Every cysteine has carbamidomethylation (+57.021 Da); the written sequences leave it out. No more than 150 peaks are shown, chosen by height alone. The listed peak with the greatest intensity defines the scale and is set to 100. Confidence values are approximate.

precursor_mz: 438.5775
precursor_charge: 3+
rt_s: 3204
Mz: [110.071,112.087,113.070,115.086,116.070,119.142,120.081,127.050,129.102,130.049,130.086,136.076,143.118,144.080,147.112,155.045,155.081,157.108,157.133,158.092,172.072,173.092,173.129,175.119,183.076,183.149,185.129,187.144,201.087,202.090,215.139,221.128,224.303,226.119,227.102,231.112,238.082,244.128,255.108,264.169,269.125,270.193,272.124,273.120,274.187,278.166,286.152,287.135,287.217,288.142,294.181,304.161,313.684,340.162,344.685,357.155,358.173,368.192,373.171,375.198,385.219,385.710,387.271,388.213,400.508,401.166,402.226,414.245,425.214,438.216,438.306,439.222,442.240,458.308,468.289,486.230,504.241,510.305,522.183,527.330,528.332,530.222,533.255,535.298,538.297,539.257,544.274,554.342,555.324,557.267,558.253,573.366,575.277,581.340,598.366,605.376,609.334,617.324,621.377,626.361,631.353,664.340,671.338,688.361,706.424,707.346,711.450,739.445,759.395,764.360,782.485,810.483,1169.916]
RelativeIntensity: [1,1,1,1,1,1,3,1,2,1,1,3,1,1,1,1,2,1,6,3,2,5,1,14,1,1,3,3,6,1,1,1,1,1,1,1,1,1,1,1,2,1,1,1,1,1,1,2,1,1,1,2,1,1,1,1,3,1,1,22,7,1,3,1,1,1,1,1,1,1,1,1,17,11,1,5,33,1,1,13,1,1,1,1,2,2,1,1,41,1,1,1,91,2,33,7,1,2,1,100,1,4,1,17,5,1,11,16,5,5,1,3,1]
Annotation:
112.09,immonium R-NH3
157.11,y1-H2O
157.13,internal LA-CO
158.09,y1-NH3
173.09,internal AE-CO
175.12,y1
183.08,internal AE-H2O
185.13,internal LA
201.09,internal AE
202.09,internal AE M+1
270.19,b2
272.12,internal AEA
278.17,b5++
286.15,y2-H2O
287.14,y2-NH3
288.14,y5++
304.16,y2
313.68,b6++
344.69,y6++
358.17,y3-NH3
368.19,b3-NH3
375.20,y3
385.22,b3
401.17,internal AEAE
414.25,a4
425.21,b4-NH3
442.24,b4
486.23,y4-H2O
504.24,y4
527.33,a5
528.33,a5 M+1
538.30,b5-NH3
555.32,b5
557.27,y5-H2O
558.25,y5-NH3
575.28,y5
598.37,a6
609.33,b6-NH3
626.36,b6
671.34,y6-NH3
688.36,y6
711.45,a7
739.45,b7
759.40,y7
782.49,a8
810.48,b8
Suggested sequence: RLDGLAIAEAER [99%]
Modifications: none
Calculated mass: 1312.7099 Da
Mass error: +0.6 ppm
Intensity explained: 84%
Backbone bonds with an ion: 10 of 11
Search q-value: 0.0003
Precursor neutral mass: 1312.711 Da
Residues the ladder does not order: R1-L2

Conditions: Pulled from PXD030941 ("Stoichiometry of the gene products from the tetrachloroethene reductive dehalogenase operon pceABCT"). The sample was digested using trypsin. Acquisition was done on Orbitrap Exploris 480.